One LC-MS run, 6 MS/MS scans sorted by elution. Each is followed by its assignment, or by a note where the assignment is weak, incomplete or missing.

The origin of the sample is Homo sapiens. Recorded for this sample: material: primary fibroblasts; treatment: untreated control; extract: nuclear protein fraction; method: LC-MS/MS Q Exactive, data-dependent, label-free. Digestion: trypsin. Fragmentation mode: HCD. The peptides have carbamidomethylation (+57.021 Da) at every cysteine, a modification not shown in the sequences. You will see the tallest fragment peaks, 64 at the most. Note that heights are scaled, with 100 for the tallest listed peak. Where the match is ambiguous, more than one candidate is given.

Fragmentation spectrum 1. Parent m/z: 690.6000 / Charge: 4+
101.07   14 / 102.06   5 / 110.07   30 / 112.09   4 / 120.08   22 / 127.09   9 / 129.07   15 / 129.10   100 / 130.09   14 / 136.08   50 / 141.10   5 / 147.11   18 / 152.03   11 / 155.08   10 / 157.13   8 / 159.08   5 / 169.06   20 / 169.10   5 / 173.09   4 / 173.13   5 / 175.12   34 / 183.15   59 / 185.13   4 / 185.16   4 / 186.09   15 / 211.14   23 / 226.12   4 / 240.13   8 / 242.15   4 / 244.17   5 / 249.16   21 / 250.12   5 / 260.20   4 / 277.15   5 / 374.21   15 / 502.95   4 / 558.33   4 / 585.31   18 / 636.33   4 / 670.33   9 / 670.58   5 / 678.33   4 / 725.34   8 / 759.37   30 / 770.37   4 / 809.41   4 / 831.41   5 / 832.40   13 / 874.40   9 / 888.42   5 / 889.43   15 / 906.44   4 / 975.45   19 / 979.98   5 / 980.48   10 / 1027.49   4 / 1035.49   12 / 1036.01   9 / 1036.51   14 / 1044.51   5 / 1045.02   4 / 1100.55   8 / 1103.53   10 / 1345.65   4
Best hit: GQPIYIQ[Deamidated]FSNHKELKTDSSPNQAR - 45%; GQPIYIQFSN[Deamidated]HKELKTDSSPNQAR - 30%; GQPIYIQFSNHKELKTDSSPNQAR at M+1 - 10%
Fragment matches for the first candidate: 136.08 = immonium Y; 175.12 = y1; 110.07 = immonium H; 759.37 = y7; 120.08 = immonium F; 169.06 = b2-NH3; 975.45 = y9; 585.31 = y5; 374.21 = internal PIY; 186.09 = b2; 101.07 = immonium Q; 1036.51 = b18-NH3^2+ isotope; 1035.49 = y18-H2O^2+; 1103.53 = y10; 980.48 = y17^2+ isotope; 1036.01 = b18-NH3^2+; 874.40 = y8; 979.98 = y17^2+; 1044.51 = b18^2+; 102.06 = immonium E; 906.44 = y16^2+; 112.09 = immonium R-NH3; 1345.65 = y12

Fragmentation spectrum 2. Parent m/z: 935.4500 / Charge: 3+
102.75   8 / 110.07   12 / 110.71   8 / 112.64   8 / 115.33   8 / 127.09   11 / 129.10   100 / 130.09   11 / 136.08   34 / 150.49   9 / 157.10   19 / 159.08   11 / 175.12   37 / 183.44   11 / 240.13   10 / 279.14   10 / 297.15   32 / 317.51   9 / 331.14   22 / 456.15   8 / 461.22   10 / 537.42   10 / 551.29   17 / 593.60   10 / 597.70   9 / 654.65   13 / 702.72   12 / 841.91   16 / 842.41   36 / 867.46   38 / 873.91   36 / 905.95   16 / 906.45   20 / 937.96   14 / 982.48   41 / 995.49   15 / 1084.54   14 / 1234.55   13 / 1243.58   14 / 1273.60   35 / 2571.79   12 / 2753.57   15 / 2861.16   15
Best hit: VGVGTCGIADKPM[Oxidation]TQYQDTSKYNVR - 90%
Fragment matches: 129.10 = a2; 982.48 = y8; 867.46 = y7; 175.12 = y1; 873.91 = y14^2+; 1273.60 = y10; 136.08 = immonium Y; 331.14 = internal CGI; 906.45 = y15-CH4SO^2+ isotope; 157.10 = b2; 551.29 = y4; 905.95 = y15-CH4SO^2+; 841.91 = y14-CH4SO^2+; 995.49 = y16^2+; 937.96 = y15^2+; 159.08 = internal GT

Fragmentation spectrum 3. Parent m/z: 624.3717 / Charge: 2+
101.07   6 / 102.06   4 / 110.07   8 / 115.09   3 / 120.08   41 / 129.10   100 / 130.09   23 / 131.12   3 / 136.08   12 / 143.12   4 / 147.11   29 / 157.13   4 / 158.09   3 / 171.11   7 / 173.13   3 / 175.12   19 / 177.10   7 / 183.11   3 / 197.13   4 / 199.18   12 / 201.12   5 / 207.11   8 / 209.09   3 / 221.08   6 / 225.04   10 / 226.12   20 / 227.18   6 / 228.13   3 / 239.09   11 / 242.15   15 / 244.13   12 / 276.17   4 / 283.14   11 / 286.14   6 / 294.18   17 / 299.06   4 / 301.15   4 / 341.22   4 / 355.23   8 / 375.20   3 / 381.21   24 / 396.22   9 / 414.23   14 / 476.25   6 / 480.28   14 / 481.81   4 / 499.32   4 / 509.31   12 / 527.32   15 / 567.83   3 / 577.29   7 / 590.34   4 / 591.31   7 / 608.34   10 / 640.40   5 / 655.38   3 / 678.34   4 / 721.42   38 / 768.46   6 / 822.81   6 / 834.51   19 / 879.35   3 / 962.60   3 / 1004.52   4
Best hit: LGDKILQVSFK - 99%
Fragment matches: 129.10 = y1-H2O; 120.08 = immonium F; 721.42 = y6; 147.11 = y1; 381.21 = y3; 130.09 = y1-NH3; 834.51 = y7; 294.18 = y2; 527.32 = b5; 242.15 = internal LQ; 414.23 = b4; 480.28 = y4; 244.13 = internal DK; 199.18 = internal IL-CO; 509.31 = b5-H2O; 608.34 = y5; 396.22 = b4-H2O; 355.23 = internal ILQ; 591.31 = y5-NH3; 171.11 = b2; 768.46 = b7; 286.14 = b3; 227.18 = internal IL; 101.07 = immonium Q; 640.40 = b6; 143.12 = a2; 499.32 = a5; 481.81 = y8^2+; 341.22 = internal LQV; 301.15 = internal GDK; 276.17 = y2-H2O; 567.83 = y10^2+; 228.13 = internal QV; 962.60 = y8

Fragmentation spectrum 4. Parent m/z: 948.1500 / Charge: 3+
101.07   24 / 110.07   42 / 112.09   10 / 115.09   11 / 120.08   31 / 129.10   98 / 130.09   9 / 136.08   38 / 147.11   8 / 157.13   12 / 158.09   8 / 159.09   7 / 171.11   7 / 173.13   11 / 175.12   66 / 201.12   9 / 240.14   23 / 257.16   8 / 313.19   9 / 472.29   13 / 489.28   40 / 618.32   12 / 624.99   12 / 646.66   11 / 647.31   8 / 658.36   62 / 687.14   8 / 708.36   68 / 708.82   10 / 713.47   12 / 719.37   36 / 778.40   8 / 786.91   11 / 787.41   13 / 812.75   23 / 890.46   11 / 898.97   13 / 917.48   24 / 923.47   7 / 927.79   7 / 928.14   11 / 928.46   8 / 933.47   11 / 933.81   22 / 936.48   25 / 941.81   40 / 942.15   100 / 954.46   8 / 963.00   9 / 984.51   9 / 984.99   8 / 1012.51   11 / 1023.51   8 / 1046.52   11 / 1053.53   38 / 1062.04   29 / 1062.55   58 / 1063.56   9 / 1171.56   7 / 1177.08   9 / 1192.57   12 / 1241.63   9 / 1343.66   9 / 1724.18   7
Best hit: LAQKYDHQREQELREWIEGVTGR at M+1 - 80%; LAQKYDHQREQ[Deamidated]ELREWIEGVTGR - 10%
Fragment matches for the first candidate: 942.15 = p-NH3^3+; 175.12 = y1; 658.36 = y11^2+; 1062.55 = y17^2+ isotope; 110.07 = immonium H; 489.28 = y5; 941.81 = p-H2O^3+; 136.08 = immonium Y; 1053.53 = y17-NH3^2+; 719.37 = b6; 1062.04 = y17^2+; 917.48 = y8; 101.07 = immonium Q; 157.13 = a2; 618.32 = y6; 1192.57 = y19-NH3^2+; 173.13 = internal VT-CO; 786.91 = y13^2+; 1046.52 = y9; 112.09 = immonium R-NH3; 1177.08 = b18^2+; 963.00 = b15^2+; 201.12 = internal VT; 313.19 = b3; 984.51 = b8; 158.09 = y1-NH3; 954.46 = b15-NH3^2+; 778.40 = y13-NH3^2+; 984.99 = y16-NH3^2+; 257.16 = internal QK; 159.09 = immonium W

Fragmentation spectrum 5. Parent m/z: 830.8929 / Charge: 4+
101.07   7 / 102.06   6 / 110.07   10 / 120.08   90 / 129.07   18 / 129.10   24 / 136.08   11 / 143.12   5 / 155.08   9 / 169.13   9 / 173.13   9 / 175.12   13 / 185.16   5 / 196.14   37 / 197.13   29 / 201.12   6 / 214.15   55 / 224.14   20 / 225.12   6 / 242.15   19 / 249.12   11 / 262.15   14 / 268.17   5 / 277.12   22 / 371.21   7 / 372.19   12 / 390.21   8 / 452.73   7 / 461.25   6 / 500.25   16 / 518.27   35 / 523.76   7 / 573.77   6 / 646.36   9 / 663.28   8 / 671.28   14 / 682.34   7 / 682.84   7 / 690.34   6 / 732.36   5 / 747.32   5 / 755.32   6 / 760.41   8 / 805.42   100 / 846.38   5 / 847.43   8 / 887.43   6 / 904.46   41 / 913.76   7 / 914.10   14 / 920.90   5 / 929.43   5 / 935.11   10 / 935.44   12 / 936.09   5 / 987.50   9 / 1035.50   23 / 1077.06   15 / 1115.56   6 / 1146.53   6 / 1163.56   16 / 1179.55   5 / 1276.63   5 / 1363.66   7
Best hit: QIFEPGLGM[Oxidation]EHCDTLNVSLQMGSNKGASQR - 90%
Fragment matches: 120.08 = immonium F; 214.15 = a2; 904.46 = y9; 518.27 = b4; 1035.50 = y10; 277.12 = internal FE; 224.14 = b2-H2O; 242.15 = b2; 129.07 = internal GA; 1163.56 = y11; 500.25 = b4-H2O; 175.12 = y1; 372.19 = b3-NH3; 249.12 = internal FE-CO; 110.07 = immonium H; 935.11 = b25^3+; 646.36 = y6; 173.13 = internal SL-CO; 155.08 = internal PG; 760.41 = y7; 847.43 = y8; 390.21 = y3; 371.21 = b3-H2O; 452.73 = y9^2+; 101.07 = a1; 682.84 = y13^2+ isotope; 1363.66 = y13; 682.34 = y13^2+; 887.43 = y9-NH3; 201.12 = internal SL; 573.77 = y11-NH3^2+; 102.06 = immonium E; 1146.53 = y11-NH3; 225.12 = b2-NH3; 461.25 = y4; 268.17 = internal PGL; 1276.63 = y12; 920.90 = b16-H2O^2+

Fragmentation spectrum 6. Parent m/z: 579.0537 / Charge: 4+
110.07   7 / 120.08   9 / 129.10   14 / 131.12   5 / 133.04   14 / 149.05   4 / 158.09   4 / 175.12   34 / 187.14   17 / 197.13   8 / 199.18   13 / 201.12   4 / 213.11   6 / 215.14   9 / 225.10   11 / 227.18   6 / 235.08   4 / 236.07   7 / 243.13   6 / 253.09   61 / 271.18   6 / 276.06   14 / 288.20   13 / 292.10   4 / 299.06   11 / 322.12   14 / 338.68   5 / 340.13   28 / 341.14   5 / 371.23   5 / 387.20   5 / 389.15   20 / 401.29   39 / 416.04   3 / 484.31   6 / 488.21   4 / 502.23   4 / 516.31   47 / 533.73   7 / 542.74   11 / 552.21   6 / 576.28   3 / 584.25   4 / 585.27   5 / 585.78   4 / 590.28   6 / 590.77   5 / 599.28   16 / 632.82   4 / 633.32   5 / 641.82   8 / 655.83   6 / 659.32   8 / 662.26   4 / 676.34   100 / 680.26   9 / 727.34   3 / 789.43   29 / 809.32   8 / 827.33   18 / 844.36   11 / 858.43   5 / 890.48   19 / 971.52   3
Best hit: DHSPDQFKELILTLCDLIR - 99%
Fragment matches: 676.34 = y5; 253.09 = b2; 516.31 = y4; 401.29 = y3; 175.12 = y1; 789.43 = y6; 340.13 = b3; 389.15 = internal LCD; 890.48 = y7; 827.33 = b7; 187.14 = internal LT-CO; 599.28 = b10^2+; 276.06 = internal CD; 133.04 = immonium C(cam); 322.12 = b3-H2O; 199.18 = internal LI-CO; 288.20 = y2; 542.74 = b9^2+; 225.10 = a2; 120.08 = immonium F; 680.26 = b6; 215.14 = internal LT; 197.13 = internal LT-H2O; 659.32 = y5-NH3; 809.32 = b7-H2O; 110.07 = immonium H; 533.73 = b9-H2O^2+; 243.13 = internal EL; 271.18 = y2-NH3; 655.83 = b11^2+; 227.18 = internal LI; 484.31 = internal KELI; 552.21 = b5; 338.68 = y5^2+; 590.77 = b10-NH3^2+; 371.23 = internal KEL; 158.09 = y1-NH3; 488.21 = internal PDQF; 662.26 = b6-H2O; 235.08 = b2-H2O; 502.23 = internal LCDL